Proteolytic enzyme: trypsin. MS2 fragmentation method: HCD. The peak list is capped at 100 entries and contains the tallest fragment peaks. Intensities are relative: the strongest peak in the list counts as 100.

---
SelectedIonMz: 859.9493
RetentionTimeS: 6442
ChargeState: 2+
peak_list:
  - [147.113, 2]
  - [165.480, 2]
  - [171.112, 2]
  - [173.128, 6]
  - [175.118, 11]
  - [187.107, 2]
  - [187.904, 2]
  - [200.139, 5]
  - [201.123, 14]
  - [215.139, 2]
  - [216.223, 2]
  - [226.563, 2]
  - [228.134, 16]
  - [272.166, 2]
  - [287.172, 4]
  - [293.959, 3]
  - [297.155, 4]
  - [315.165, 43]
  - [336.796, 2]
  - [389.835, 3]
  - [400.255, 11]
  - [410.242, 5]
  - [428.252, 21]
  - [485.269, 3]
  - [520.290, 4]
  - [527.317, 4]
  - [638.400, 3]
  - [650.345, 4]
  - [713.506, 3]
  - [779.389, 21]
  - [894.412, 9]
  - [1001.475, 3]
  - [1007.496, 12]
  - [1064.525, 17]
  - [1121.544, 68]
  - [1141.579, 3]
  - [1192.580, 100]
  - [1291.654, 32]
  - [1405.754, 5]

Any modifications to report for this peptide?
No, there is none to report.

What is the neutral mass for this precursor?
Computed: 1717.884 Da. Method: (m/z − 1.00728) × 2.

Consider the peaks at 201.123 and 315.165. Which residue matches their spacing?
The gap amounts to 114.042; the matching residue is asparagine (N) at residue mass 114.043.

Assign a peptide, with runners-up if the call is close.
SLNLVAGGLDESSSTIR (prob. 99%)

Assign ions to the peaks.
y12	1192.580
y11	1121.544
b3	315.165
y13	1291.654
b4	428.252
y7	779.389
y10	1064.525
internal LN	228.134
b2	201.123
y9	1007.496
y1	175.118
a4	400.255
y8	894.412
a2	173.128
internal LN-CO	200.139
b4-H2O	410.242
y6	650.345
a3	287.172
b5	527.317
b3-H2O	297.155
internal TI	215.139
internal VA	171.112